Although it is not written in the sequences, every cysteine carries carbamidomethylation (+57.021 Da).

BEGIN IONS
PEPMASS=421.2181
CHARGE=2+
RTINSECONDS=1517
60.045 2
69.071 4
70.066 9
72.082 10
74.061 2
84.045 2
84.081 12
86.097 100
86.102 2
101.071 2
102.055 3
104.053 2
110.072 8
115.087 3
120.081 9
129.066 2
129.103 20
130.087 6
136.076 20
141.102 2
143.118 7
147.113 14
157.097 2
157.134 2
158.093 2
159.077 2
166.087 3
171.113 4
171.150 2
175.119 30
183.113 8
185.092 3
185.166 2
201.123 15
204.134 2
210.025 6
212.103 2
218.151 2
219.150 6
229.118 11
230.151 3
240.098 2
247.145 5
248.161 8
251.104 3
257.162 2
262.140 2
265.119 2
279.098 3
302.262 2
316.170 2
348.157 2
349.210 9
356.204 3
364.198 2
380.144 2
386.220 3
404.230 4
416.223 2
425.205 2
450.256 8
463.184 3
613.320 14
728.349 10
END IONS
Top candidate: IDYTTTK
Posterior probability: 99%
PTMs: none
Calculated mass: 840.4229 Da
Error: -1.5 ppm
Explained intensity: 59%
Bond coverage: 6 of 6
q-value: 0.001
Source protein: Large ribosomal subunit protein bL33c (rpl33, D1J7B7)
Residues: 34-40
Taxon: Ectocarpus siliculosus
Stretches of unproven order: none
Peak labels:
y1 147.113
y2 248.161
y3 349.210
y4 450.256
y5 613.320
y6 728.349
b2 229.118
y1-18 129.103
y1-17 130.087
y2-18 230.151
a2 201.123
int DY-28 251.104
int YT 265.119
int DY 279.098
int DYT 380.144
immonium T 74.061
immonium K-17 84.081
immonium L/I 86.097
immonium Y 136.076

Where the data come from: The sample was prepared from Ectocarpus siliculosus. Sample details: strain: Ec32; material: histones from isolated nuclei; extract: acid-extracted histones, SDS-PAGE gel band, protease digest. The peptides come from proteins digested with trypsin. MS/MS on Q Exactive HF-X, fragmentation by HCD.